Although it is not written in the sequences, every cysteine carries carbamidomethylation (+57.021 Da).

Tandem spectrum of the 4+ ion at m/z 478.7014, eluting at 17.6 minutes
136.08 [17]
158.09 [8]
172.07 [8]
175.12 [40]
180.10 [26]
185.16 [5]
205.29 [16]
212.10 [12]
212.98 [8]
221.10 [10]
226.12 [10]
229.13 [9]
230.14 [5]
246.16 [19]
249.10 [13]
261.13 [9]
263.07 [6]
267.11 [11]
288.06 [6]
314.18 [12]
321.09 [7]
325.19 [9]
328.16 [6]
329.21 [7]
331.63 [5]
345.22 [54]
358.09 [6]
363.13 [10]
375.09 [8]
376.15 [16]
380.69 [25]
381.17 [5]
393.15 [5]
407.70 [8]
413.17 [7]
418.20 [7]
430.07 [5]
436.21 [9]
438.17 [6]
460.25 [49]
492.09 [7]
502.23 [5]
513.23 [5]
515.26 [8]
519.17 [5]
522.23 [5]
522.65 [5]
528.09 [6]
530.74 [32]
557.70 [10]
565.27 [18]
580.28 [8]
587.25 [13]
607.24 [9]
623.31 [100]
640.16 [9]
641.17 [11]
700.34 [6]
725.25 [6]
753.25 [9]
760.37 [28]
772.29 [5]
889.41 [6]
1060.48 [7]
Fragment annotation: 175.12 is y(1); 246.16 is y(2); 345.22 is y(3); 460.25 is y(4); 623.31 is y(5); 760.37 is y(6); 380.69 is y(6)(2+); 889.41 is y(7); 502.23 is y(8)(2+); 1060.48 is y(9); 530.74 is y(9)(2+); 580.28 is y(10)(2+); 261.13 is b(2); 640.16 is b(5); 753.25 is b(6); 158.09 is y(1)-NH3; 229.13 is y(2)-NH3; 436.21 is y(7)-H2O(2+); 522.23 is y(9)-NH3(2+); 725.25 is a(6); 172.07 is internal-GN; 212.10 is internal-PN; 249.10 is internal-EH-H2O; 267.11 is internal-EH; 325.19 is internal-PNI; 438.17 is internal-GNEH; 136.08 is Y immonium
Proposed peptide: IM(+15.99)DPNIVGNEHYDVAR, carrying an iron(III) ion in place of three protons (+52.911 Da) at an undetermined site (confidence 0.85)
Taxon: Mus musculus

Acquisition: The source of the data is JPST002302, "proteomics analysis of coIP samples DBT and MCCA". The sample originates from Mus musculus. Experimental condition: genotype: wild type; treatment: IgG control pull-down. Digestion: trypsin. The measurements used Q Exactive as the mass spectrometer and HCD for fragmentation.